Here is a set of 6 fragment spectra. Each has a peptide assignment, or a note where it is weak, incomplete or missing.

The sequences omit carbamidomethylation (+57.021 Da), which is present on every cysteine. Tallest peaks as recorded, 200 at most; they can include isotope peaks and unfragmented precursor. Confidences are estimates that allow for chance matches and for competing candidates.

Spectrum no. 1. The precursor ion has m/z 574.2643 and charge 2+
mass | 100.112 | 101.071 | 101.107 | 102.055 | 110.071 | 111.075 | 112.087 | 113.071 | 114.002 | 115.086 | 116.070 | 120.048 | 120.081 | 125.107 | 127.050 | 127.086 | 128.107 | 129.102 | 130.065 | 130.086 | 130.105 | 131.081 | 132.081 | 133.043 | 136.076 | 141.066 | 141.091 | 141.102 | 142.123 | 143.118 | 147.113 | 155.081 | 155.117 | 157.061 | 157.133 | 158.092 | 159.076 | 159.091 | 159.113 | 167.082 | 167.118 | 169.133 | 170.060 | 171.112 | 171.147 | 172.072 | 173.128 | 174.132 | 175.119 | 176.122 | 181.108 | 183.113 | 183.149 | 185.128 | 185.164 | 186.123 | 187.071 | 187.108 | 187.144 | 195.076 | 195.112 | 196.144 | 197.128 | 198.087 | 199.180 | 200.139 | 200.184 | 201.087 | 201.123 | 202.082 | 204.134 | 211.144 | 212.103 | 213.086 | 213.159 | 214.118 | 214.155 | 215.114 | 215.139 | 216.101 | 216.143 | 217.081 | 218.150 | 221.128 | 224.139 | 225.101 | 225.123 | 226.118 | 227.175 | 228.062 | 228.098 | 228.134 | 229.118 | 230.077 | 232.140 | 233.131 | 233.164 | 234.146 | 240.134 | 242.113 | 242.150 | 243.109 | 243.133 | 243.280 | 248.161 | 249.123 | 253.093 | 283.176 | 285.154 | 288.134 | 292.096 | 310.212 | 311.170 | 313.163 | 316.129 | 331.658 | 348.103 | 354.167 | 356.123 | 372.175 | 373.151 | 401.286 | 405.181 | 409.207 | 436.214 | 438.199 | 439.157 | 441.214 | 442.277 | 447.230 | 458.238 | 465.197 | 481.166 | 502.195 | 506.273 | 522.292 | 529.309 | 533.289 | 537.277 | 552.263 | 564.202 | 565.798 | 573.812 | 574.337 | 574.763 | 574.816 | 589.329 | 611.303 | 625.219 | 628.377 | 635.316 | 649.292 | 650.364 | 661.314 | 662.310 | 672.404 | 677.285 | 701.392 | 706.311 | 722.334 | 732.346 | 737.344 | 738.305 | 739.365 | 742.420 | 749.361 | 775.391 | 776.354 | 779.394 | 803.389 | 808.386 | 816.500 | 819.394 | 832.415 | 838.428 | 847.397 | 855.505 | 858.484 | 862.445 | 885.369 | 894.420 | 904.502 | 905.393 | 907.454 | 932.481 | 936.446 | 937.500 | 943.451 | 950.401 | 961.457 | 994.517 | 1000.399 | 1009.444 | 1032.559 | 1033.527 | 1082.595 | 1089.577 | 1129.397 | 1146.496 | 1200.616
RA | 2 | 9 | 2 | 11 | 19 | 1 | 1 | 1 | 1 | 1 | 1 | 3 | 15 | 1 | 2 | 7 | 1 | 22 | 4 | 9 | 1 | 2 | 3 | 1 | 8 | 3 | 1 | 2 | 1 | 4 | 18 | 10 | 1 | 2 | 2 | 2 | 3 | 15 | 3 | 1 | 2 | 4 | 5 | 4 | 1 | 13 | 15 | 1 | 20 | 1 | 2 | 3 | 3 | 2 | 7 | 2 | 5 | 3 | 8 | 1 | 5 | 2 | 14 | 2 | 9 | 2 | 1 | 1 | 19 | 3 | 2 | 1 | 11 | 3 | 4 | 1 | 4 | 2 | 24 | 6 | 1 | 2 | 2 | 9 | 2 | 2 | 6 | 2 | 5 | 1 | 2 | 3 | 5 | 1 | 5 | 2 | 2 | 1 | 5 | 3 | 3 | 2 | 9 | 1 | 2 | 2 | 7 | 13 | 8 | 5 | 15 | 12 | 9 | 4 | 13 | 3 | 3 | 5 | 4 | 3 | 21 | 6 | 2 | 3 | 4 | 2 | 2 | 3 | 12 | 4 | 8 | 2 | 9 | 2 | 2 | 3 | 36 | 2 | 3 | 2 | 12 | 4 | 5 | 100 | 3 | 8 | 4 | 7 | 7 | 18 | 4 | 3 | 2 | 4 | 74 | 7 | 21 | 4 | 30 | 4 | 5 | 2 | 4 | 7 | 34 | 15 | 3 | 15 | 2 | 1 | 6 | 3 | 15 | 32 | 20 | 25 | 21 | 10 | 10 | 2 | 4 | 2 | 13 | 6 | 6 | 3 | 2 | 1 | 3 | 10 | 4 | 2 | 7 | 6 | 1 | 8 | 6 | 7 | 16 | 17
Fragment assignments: 147.113 = y1, 409.207 = y3, 522.292 = y4, 779.394 = y7, 894.420 = y8, 1009.444 = y9, 253.093 = b2, 439.157 = b4, 625.219 = b6, 738.305 = b7, 885.369 = b8, 1000.399 = b9, 129.102 = y1-H2O, 130.086 = y1-NH3, 225.101 = a2, 101.107 = imm(K), 110.071 = imm(H), 120.081 = imm(F), 111.075 = imm(H) M+1, 130.105 = y1-H2O M+1
Leading candidate: HDDAADLFDK picked at isotope +1 - 55%

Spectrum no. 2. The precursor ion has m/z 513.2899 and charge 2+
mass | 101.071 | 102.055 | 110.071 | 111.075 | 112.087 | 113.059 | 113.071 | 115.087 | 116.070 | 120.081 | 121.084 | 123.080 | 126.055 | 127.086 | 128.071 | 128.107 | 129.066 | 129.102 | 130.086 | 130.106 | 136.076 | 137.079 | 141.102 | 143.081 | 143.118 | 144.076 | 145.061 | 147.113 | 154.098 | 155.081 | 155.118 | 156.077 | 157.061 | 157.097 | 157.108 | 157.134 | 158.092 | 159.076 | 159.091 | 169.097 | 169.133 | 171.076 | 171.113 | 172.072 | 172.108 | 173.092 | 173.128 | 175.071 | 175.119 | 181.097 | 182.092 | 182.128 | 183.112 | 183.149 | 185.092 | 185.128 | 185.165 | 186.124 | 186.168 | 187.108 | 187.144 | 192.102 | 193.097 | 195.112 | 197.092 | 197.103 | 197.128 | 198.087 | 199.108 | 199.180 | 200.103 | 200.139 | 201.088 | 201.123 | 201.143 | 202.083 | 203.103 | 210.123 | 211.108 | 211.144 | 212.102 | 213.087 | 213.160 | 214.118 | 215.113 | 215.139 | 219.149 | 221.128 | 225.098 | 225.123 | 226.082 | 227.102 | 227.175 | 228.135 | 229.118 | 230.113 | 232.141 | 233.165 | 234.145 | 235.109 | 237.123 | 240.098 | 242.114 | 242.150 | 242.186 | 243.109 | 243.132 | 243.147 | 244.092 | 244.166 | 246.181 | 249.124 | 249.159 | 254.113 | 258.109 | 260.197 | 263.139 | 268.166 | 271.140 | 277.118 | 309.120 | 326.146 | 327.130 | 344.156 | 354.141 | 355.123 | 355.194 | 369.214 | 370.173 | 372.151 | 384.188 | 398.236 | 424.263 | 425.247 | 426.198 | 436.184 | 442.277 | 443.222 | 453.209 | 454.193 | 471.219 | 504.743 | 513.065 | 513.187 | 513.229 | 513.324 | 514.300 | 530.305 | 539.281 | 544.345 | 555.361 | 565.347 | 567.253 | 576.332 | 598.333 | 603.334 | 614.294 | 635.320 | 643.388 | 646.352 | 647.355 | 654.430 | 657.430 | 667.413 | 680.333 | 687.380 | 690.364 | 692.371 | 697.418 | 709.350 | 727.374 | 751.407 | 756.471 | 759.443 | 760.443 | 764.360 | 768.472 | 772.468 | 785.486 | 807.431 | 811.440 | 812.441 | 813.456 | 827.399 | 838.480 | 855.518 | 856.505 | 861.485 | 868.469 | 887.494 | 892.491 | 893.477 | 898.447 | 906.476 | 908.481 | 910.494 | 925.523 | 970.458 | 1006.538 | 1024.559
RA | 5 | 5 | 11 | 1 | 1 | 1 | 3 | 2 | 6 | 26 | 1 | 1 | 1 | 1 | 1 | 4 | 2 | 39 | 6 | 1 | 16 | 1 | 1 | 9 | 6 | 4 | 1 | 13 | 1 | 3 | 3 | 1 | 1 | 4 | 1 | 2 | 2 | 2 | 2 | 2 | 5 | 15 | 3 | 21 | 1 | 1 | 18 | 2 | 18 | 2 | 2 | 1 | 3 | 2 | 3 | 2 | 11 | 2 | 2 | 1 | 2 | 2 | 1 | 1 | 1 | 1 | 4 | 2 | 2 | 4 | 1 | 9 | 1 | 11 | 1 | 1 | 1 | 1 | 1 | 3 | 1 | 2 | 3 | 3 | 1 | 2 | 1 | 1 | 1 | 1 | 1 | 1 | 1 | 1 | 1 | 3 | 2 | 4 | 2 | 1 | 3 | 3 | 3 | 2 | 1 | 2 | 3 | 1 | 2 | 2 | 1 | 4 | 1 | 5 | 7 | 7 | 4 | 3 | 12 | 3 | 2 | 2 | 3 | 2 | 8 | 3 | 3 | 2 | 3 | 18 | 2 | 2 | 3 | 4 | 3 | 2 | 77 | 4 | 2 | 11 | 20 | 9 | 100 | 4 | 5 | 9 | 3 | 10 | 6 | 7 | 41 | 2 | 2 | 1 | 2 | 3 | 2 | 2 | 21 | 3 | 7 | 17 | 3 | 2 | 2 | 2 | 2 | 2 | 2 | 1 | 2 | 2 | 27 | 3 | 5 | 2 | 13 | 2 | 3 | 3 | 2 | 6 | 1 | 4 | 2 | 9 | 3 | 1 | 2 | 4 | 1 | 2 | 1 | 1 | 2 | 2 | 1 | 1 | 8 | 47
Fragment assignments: 175.119 = y1, 232.141 = y2, 442.277 = y4, 555.361 = y5, 654.430 = y6, 768.472 = y7, 171.076 = b2, 258.109 = b3, 372.151 = b4, 471.219 = b5, 157.108 = y1-H2O, 158.092 = y1-NH3, 215.113 = y2-NH3, 424.263 = y4-H2O, 425.247 = y4-NH3, 838.480 = y8-NH3, 240.098 = b3-H2O, 354.141 = b4-H2O, 355.123 = b4-NH3, 453.209 = b5-H2O, 454.193 = b5-NH3, 143.081 = a2, 230.113 = a3, 344.156 = a4, 443.222 = a5, 268.166 = int. PLG, 112.087 = imm(R-NH3)
Leading candidate: [Delta:H(2)C(2)]-SGSNVIPLGR - 70%

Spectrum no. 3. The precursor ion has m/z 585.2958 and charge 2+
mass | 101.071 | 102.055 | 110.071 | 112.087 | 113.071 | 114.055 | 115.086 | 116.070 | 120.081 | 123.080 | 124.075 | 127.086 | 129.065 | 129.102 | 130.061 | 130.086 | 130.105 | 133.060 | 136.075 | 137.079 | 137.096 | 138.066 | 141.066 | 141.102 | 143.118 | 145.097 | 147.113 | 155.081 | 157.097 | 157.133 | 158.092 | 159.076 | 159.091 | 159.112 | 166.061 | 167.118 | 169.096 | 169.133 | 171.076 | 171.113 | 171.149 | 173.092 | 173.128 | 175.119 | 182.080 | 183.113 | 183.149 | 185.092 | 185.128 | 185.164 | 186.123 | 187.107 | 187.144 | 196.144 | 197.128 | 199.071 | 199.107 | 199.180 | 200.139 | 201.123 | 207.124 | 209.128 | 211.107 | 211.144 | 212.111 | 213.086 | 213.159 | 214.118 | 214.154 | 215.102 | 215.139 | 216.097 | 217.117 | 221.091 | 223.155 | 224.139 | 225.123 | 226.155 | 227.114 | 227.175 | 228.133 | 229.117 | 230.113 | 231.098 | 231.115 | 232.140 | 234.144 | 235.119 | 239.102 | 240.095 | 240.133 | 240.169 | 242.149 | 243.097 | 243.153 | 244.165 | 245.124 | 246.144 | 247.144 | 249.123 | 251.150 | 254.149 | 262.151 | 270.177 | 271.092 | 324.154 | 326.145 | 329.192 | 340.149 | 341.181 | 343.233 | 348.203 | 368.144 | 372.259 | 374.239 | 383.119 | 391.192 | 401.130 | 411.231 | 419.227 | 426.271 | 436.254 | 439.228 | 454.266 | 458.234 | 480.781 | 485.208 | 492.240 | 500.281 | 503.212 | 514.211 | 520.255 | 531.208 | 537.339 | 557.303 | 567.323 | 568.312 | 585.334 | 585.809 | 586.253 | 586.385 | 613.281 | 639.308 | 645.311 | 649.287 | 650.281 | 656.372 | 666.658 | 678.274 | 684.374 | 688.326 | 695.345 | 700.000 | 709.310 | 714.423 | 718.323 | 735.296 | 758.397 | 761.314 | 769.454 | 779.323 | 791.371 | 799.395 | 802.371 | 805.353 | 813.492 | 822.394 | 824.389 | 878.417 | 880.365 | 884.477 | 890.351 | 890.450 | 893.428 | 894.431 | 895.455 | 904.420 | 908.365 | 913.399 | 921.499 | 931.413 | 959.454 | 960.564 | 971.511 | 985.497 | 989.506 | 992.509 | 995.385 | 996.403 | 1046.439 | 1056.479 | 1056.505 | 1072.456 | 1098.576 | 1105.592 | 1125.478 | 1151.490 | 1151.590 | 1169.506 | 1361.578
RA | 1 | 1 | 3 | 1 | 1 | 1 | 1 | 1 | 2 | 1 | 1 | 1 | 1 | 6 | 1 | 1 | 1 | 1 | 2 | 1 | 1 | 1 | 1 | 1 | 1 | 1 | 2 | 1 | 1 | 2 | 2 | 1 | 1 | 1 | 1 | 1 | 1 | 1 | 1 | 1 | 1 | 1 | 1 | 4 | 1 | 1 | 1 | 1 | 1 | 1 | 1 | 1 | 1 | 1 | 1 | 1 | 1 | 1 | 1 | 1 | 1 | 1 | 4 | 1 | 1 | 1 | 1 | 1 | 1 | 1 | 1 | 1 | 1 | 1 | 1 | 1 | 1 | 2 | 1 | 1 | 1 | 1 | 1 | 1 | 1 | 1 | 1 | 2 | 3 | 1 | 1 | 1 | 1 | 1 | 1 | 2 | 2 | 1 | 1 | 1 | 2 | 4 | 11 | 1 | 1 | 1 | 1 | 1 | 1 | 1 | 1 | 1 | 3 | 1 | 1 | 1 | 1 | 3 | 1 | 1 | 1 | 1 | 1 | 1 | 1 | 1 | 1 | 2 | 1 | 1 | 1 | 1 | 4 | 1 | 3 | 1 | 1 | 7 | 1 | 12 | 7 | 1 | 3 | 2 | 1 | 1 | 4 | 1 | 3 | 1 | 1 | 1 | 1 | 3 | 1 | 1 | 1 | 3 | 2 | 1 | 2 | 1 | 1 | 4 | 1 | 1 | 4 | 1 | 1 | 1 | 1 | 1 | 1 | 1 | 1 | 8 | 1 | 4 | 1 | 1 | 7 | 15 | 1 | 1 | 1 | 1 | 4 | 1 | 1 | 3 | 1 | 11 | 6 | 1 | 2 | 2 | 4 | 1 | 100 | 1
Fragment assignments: 175.119 = y1, 329.192 = y3, 458.234 = y4, 557.303 = y5, 656.372 = y6, 769.454 = y7, 884.477 = y8, 971.511 = y9, 199.071 = b2, 401.130 = b4, 514.211 = b5, 613.281 = b6, 158.092 = y1-NH3, 383.119 = b4-H2O, 114.055 = a1, 171.076 = a2, 102.055 = imm(E), 112.087 = imm(R-NH3)
Leading candidate: [Delta:H(2)C(2)]-DGSDIVVEGPR - 35%; IPHICNM[Oxidation]LR - 20%

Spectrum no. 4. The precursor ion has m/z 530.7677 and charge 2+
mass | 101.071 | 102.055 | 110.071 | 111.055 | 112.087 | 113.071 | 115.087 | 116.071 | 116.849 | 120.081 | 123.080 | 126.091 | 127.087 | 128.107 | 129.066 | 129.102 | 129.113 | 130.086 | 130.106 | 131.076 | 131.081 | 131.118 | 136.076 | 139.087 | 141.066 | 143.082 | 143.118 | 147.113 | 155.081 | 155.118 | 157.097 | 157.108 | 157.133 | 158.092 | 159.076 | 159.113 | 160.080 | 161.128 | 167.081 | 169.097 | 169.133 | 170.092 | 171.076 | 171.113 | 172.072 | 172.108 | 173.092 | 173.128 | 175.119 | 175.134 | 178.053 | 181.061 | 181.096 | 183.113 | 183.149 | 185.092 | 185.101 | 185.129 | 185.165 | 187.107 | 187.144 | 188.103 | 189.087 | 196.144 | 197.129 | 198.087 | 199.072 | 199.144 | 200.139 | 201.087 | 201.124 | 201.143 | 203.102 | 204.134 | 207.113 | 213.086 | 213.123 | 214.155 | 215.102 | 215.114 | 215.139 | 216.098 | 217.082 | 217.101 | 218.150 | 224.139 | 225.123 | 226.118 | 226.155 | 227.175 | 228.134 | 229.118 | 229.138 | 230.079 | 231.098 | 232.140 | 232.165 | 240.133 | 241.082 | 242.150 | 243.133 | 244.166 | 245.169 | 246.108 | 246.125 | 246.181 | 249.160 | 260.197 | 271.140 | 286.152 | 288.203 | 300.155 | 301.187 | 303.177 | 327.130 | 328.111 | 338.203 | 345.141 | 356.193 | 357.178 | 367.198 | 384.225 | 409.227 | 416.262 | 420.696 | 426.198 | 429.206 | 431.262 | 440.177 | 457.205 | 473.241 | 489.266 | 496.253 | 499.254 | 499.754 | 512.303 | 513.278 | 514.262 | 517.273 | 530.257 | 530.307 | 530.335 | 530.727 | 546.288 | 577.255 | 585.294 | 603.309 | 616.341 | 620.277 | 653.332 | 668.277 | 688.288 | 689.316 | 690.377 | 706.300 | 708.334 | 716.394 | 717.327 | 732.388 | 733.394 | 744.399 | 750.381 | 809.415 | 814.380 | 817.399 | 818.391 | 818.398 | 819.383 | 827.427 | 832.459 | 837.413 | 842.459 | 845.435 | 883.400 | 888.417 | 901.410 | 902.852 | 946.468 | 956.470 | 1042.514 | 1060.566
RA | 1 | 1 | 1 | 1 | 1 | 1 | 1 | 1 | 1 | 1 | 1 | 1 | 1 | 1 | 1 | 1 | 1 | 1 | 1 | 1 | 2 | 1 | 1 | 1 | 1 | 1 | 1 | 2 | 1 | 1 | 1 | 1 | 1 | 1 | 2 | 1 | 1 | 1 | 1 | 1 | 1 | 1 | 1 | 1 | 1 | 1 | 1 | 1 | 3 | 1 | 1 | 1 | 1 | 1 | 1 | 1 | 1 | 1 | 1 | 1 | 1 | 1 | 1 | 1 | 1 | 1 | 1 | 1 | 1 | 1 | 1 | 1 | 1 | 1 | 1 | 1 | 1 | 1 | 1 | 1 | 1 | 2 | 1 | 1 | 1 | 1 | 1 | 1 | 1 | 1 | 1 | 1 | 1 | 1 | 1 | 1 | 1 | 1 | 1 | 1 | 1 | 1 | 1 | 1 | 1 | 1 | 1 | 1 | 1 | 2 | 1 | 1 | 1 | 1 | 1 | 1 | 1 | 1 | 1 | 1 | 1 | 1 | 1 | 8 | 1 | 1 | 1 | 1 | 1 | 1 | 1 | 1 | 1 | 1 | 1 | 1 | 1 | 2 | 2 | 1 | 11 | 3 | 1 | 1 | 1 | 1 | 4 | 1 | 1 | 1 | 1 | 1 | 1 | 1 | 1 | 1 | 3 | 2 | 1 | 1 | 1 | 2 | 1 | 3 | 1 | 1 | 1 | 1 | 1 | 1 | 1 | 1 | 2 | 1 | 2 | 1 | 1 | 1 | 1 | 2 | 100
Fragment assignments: 147.113 = y1, 260.197 = y2, 431.262 = y4, 546.288 = y5, 603.309 = y6, 716.394 = y7, 845.435 = y8, 216.098 = b2, 345.141 = b3, 129.102 = y1-H2O, 130.086 = y1-NH3, 585.294 = y6-H2O, 827.427 = y8-H2O, 198.087 = b2-H2O, 199.072 = b2-NH3, 327.130 = b3-H2O, 328.111 = b3-NH3, 188.103 = a2, 102.055 = imm(E), 130.106 = y1-H2O M+1, 217.101 = b2 M+1
Leading candidate: NTELGDGNLK - 90%

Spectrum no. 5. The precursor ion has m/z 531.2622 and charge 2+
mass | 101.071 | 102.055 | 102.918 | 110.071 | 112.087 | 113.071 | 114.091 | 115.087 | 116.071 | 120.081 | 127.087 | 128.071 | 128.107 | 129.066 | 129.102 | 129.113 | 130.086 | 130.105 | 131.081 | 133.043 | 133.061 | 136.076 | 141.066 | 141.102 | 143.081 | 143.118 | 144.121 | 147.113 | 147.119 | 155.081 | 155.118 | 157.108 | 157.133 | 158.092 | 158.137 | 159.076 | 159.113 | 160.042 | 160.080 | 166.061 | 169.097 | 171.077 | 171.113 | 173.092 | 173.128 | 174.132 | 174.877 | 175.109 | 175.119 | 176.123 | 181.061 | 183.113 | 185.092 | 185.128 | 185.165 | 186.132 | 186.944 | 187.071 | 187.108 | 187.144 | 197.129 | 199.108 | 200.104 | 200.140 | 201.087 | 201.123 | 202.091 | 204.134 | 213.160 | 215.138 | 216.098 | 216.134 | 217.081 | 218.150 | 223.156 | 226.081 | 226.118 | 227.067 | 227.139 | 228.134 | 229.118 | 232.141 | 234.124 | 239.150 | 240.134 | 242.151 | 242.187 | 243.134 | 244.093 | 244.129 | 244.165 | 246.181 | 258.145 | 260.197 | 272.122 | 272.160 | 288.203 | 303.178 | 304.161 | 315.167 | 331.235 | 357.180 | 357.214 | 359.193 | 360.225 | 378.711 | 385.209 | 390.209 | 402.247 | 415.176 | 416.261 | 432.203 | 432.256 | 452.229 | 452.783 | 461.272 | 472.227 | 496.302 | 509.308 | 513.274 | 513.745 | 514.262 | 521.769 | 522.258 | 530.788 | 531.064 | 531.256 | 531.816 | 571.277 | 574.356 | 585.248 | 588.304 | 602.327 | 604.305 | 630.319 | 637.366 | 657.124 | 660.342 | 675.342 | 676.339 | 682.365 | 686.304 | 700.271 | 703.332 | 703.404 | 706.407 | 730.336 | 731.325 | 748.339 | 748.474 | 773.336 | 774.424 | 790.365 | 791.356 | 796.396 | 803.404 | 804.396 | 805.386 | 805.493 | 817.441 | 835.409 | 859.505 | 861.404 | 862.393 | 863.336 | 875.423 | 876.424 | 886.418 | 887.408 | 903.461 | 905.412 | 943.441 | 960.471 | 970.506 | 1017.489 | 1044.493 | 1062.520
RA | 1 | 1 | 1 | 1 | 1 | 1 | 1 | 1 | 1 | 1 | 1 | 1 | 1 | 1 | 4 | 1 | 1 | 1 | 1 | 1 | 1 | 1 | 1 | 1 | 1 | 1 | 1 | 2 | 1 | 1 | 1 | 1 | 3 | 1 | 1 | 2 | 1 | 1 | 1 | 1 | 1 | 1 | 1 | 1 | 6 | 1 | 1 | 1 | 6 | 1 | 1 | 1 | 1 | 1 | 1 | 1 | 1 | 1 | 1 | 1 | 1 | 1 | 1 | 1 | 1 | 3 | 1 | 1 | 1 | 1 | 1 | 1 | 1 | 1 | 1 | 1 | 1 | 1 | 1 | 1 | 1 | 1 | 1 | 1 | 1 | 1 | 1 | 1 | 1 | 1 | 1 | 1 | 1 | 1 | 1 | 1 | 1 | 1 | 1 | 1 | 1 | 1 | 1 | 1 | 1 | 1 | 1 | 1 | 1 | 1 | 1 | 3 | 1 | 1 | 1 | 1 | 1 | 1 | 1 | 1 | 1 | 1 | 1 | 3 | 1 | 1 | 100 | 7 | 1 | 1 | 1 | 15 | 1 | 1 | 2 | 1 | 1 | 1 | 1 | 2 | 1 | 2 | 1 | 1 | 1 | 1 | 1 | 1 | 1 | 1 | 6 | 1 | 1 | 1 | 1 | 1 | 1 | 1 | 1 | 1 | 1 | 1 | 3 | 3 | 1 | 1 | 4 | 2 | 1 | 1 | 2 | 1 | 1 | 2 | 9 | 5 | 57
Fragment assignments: 175.119 = y1, 432.203 = y3, 588.304 = y4, 703.332 = y5, 790.365 = y6, 452.229 = y7^2+, 960.471 = y8, 159.076 = b2, 272.160 = b3, 359.193 = b4, 630.319 = b6, 887.408 = b8, 157.108 = y1-H2O, 158.092 = y1-NH3, 415.176 = y3-NH3, 571.277 = y4-NH3, 686.304 = y5-NH3, 773.336 = y6-NH3, 886.418 = y7-NH3, 943.441 = y8-NH3, 472.227 = y8-NH3^2+, 141.066 = b2-H2O, 131.081 = a2, 244.165 = a3, 602.327 = a6, 522.258 = prec-H2O^2+, 240.134 = int. GLS-H2O, 258.145 = int. GLS, 112.087 = imm(R-NH3), 129.113 = imm(R), 133.043 = imm(C(cam)), 160.080 = b2 M+1, 176.123 = y1 M+1
Leading candidate: TGLSDRPCR - 99%

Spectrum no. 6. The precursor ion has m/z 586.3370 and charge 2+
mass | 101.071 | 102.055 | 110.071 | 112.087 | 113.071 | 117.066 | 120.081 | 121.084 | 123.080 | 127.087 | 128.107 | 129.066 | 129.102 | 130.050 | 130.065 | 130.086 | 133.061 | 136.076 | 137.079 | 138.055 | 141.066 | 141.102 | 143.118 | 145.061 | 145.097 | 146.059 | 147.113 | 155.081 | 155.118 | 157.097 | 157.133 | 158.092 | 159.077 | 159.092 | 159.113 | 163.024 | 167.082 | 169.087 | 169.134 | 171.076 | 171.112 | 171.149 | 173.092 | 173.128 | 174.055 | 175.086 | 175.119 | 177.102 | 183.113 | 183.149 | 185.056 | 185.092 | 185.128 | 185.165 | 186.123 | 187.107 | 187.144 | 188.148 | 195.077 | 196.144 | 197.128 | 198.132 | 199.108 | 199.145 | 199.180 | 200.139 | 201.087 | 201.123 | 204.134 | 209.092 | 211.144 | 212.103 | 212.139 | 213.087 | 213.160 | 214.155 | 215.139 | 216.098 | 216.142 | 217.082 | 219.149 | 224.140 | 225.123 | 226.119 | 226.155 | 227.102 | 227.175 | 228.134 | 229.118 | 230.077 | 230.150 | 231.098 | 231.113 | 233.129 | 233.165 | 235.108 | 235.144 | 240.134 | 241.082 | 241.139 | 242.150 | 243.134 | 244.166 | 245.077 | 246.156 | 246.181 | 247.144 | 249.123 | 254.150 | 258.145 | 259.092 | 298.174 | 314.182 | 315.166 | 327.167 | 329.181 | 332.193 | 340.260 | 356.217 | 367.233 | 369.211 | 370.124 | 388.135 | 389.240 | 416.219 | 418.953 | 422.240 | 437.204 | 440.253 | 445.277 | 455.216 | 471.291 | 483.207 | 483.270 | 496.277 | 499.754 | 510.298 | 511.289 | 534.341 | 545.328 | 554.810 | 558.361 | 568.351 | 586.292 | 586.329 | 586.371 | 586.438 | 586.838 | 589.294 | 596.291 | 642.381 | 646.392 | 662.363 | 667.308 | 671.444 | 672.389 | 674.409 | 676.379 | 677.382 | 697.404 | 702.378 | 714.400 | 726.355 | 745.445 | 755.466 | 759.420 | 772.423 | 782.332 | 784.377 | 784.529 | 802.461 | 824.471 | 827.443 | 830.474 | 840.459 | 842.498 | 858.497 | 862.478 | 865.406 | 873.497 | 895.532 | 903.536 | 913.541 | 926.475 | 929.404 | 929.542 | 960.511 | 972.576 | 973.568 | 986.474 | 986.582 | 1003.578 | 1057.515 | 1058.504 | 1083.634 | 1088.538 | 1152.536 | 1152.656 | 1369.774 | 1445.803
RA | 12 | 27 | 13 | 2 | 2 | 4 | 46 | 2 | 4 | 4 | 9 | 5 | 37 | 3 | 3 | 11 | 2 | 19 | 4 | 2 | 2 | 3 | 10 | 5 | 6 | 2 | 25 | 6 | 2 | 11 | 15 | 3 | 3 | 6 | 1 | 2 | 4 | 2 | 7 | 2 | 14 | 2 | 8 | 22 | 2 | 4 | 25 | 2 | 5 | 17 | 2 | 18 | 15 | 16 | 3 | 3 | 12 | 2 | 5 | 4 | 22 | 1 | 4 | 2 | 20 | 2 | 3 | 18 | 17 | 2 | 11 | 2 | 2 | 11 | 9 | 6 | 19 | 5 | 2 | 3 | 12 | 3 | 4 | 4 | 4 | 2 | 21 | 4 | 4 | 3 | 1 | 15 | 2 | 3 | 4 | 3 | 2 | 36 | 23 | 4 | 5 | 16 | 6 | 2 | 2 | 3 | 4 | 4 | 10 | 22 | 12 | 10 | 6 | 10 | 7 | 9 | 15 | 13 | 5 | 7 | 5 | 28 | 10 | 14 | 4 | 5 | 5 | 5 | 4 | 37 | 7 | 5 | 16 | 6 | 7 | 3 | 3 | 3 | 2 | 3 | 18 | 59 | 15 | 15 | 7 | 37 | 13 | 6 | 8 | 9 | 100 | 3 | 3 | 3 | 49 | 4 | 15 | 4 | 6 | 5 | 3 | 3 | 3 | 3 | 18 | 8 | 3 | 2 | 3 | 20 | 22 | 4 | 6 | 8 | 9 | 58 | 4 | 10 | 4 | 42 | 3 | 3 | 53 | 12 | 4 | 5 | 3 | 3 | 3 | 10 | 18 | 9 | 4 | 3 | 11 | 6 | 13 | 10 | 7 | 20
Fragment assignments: 147.113 = y1, 389.240 = y3, 545.328 = y5, 642.381 = y6, 755.466 = y7, 842.498 = y8, 913.541 = y9, 145.061 = b2, 258.145 = b3, 329.181 = b4, 895.532 = b10, 129.102 = y1-H2O, 130.086 = y1-NH3, 240.134 = b3-H2O, 511.289 = b6-H2O, 117.066 = a2, 230.150 = a3, 254.150 = int. PGV, 298.174 = int. SLP, 367.233 = int. LPGV, 369.211 = int. ASLP, 496.277 = int. PGVLE, 102.055 = imm(E), 241.139 = b3-H2O M+1
Leading candidate: GSLASLPGVLEK picked at isotope +1 - 90%

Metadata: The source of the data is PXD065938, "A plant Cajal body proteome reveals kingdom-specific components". Sample: Nicotiana benthamiana. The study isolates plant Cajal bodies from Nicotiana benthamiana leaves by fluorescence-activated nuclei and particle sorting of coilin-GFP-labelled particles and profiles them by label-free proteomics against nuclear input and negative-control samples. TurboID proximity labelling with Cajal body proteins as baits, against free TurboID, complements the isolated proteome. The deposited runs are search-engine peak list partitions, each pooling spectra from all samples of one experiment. Protease used: trypsin. Charge deconvolution was applied to those fragments whose charge was readable.